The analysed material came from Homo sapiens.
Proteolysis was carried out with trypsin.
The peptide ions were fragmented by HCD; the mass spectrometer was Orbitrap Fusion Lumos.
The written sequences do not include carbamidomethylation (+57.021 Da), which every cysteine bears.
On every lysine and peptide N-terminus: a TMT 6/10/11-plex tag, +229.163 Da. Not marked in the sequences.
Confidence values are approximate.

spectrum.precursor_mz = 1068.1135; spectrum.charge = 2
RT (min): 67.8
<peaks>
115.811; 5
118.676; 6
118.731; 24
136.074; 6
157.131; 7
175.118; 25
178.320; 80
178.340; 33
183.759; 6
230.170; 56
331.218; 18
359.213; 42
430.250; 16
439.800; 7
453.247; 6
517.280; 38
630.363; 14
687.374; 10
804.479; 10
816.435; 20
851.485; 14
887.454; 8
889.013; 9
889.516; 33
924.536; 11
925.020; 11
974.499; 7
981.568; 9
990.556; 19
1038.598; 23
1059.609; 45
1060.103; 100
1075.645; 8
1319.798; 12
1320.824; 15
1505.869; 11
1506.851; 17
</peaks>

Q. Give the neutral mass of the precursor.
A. (m/z − 1.00728) × 2 = 2134.212 Da.

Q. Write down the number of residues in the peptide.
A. Number of residues: 15.

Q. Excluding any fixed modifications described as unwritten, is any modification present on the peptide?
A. No, there is none to report.

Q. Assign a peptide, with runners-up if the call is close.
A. EASLGEASKLQQFLR
P(correct): 99%
Not ruled out: none close

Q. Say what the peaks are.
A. 175.118 = y1, 230.170 = cleaved tag, 331.218 = a1, 359.213 = b1, 430.250 = b2, 517.280 = b3, 630.363 = b4, 687.374 = b5, 804.479 = y6, 816.435 = b6, 887.454 = b7, 889.013 = y14^2, 974.499 = b8, 1059.609 = precursor-NH3^2, 1060.103 = precursor-NH3^2 13C, 1319.798 = y9, 1505.869 = y11